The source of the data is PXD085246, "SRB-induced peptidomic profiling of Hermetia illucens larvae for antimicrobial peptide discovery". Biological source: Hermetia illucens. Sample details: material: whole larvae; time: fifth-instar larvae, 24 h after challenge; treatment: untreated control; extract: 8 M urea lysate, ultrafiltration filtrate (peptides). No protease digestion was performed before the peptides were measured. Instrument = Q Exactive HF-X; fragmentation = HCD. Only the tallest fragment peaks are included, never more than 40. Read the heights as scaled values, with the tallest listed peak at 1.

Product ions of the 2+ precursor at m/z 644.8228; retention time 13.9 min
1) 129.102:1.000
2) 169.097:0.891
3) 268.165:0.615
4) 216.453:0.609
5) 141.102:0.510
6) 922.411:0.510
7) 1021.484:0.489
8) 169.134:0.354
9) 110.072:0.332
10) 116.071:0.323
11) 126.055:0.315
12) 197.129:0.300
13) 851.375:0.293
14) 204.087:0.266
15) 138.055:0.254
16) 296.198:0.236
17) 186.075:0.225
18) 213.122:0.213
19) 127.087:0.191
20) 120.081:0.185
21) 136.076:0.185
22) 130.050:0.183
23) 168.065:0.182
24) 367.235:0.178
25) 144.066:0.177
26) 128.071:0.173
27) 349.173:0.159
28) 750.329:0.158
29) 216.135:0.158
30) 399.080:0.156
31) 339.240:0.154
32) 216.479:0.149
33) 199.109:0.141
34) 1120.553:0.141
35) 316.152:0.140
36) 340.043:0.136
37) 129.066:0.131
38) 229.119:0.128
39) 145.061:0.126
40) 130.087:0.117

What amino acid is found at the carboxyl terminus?
Residue: aspartate (D).

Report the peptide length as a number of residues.
13 residues long.

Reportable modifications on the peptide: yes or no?
No reportable modification.

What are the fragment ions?
ion	m/z
y3 +SKD	349.173
y7	750.329
y8 +T	851.375
y9 +A	922.411
y10 +V	1021.484
y11 +V	1120.553
b2 +AP	169.097
b3 +V	268.165
b4 +V	367.235
a2	141.102
a4	339.240
internal PVV	296.198

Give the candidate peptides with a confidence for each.
APVVATTNGESKD
Estimated confidence: 99%

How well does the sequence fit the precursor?
The m/z calculates to 644.8226, so the error is +0.3 ppm.